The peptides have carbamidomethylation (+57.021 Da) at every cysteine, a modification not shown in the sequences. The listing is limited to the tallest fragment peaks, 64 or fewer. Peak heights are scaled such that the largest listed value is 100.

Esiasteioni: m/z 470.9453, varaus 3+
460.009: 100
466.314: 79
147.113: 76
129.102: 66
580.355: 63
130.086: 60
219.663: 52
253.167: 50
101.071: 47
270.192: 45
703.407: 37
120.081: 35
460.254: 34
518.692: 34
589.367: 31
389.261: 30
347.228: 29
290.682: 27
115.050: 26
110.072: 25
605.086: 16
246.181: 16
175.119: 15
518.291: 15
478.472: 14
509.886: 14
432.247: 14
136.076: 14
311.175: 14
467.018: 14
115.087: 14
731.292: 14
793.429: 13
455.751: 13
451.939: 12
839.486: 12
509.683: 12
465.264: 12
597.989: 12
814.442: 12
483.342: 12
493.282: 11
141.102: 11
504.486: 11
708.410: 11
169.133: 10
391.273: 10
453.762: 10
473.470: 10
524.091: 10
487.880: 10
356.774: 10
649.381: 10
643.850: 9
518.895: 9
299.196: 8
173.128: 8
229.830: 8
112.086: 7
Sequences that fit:
* LRPVNQNK(+114.04)TVK [99%]
Chemical formula: C60H107N21O18
Calculated mass: 1409.8103 Da
Error: +2.7 ppm
Matched intensity: 49%
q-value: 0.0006
Taxon: Mus musculus
Labelled peaks: [(101.071, "immonium Q"), (112.086, "immonium R-NH3"), (129.102, "y(1)-H2O"), (130.086, "y(1)-NH3"), (147.113, "y(1)"), (175.119, "b(3)-H2O²⁺"), (246.181, "y(2)"), (253.167, "b(2)-NH3"), (270.192, "b(2)"), (290.682, "b(5)²⁺"), (347.228, "y(3)"), (465.264, "p-NH3³⁺"), (466.314, "b(4)"), (580.355, "b(5)"), (589.367, "y(4)"), (703.407, "y(5)"), (708.410, "b(6)"), (814.442, "y(6)-NH3")]

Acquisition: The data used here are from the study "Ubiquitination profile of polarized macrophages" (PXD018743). Organism(s): Mus musculus. Sample details: material: macrophages; treatment: interleukin-4; extract: K-ε-GG ubiquitin remnant peptide enrichment. Cleaved with trypsin. Precursors were fragmented using HCD; instrument: Q Exactive.